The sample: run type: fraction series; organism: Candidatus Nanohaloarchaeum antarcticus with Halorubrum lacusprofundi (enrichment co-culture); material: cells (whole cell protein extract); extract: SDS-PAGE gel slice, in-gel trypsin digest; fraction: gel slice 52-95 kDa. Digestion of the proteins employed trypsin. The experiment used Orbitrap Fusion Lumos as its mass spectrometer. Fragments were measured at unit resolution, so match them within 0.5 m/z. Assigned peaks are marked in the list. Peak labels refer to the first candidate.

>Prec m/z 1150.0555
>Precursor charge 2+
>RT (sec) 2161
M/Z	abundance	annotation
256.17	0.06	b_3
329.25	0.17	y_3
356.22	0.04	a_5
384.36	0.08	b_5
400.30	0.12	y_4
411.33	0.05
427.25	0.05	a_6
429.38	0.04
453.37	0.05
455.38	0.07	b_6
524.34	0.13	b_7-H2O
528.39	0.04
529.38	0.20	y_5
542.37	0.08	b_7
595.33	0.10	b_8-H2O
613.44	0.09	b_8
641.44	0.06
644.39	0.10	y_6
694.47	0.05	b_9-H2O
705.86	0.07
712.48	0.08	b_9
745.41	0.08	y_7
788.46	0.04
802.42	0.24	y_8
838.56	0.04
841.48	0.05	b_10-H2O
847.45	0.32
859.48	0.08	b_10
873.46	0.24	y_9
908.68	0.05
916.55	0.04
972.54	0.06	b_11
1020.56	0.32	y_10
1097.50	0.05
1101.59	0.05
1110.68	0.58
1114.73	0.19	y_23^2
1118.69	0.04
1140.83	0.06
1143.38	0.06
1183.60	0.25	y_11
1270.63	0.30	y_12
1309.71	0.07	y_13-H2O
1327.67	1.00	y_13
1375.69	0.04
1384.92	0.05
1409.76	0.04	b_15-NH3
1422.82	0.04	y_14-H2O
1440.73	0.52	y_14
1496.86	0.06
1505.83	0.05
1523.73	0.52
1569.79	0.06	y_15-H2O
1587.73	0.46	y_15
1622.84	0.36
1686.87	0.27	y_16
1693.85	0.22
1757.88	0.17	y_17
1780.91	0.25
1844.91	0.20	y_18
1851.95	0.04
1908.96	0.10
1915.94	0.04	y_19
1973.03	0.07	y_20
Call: ALAAGASAVM(ox)LGSYFAGTDEAPGR
How sure: firm
Modifications: oxidation on M10; Elemental formula: C99H155N27O34S; Calculated monoisotopic mass: 2298.0950 Da; Bond coverage: 20 of 23; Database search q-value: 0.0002; Order not shown by the fragments: L2-A3, P22-R24